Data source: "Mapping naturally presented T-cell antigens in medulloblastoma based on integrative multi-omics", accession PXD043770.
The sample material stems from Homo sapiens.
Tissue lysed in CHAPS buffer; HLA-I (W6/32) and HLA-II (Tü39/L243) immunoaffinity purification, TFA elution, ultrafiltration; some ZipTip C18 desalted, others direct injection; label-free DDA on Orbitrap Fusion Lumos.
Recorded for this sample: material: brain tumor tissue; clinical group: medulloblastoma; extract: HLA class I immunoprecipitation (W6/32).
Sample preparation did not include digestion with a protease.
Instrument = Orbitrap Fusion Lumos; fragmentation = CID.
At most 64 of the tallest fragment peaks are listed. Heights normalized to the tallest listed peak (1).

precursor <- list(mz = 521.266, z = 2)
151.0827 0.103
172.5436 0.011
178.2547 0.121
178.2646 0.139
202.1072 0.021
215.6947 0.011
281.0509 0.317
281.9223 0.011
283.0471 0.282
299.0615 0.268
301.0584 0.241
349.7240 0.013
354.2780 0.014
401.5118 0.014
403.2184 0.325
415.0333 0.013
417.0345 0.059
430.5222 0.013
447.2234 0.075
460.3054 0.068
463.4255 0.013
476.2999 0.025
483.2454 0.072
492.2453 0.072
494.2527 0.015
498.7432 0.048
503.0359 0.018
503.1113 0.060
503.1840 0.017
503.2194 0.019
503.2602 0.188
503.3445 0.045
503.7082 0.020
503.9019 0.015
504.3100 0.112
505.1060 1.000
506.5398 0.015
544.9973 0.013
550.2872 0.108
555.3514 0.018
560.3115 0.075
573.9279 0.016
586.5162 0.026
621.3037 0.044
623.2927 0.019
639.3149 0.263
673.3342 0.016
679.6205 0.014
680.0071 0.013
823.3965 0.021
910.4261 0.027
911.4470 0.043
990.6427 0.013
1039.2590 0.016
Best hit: QSYIFPSSI
Certainty: 98%
Not ruled out: none in contention
Matched intensity: 19% | Bonds covered: 4 of 8 | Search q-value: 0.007 | Organism: Homo sapiens | Precursor neutral mass: 1040.517 Da | Order not fixed by the main ion series: Q1-I4, P6-S7
Matched peaks: y4 at 403.2184; b4 at 492.2453; y5 at 550.2872; b5-H2O at 621.3037; b5 at 639.3149; b7 at 823.3965; b8 at 910.4261